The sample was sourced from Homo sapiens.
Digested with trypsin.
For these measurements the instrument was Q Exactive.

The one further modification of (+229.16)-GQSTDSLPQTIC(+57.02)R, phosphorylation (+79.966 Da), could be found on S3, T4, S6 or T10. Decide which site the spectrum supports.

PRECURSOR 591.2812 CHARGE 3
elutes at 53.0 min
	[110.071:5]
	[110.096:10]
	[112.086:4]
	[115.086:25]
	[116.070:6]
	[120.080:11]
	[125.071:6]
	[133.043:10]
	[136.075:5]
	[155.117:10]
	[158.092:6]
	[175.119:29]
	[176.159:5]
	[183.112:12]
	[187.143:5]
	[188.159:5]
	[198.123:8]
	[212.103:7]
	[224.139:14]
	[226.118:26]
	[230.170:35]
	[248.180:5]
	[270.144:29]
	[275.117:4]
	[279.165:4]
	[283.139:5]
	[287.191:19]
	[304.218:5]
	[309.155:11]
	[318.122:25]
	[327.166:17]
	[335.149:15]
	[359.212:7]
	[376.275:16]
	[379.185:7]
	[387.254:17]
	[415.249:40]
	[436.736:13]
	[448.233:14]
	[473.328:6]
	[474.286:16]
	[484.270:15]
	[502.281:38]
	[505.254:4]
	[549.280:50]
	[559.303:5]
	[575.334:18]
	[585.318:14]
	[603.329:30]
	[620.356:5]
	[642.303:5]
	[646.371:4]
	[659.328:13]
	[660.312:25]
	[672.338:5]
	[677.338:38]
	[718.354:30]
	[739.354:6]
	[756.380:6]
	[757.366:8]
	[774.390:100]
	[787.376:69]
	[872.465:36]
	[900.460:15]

Localization to S6 is in line with b4 at 603.329 and b5 at 718.354; localization to T4 is not. Ion evidence (b3 at 502.281, b4 at 603.329 and b5 at 718.354) fits S6, not S3. Fits S6, not T10: y4 at 549.280, y5 at 677.338 and y6 at 774.390. S6 carries the modification: (+229.16)-GQSTDS(+79.97)LPQTIC(+57.02)R.

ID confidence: 99%
Ion assignments:
175.12 y1
335.15 y2
448.23 y3
549.28 y4
677.34 y5
774.39 y6
287.19 b1
415.25 b2
502.28 b3
603.33 b4
718.35 b5
158.09 y1-NH3
318.12 y2-NH3
659.33 y5-H2O
660.31 y5-NH3
756.38 y6-H2O
757.37 y6-NH3
379.19 y6-NH3 2+
484.27 b3-H2O
585.32 b4-H2O
787.38 b6-H3PO4
900.46 b7-H3PO4
387.25 a2
474.29 a3
575.33 a4
198.12 int. PQ-CO
226.12 int. PQ
309.16 int. PQT-H2O
327.17 int. PQT
112.09 immonium R-NH3
133.04 immonium C(cam)
230.17 intact tag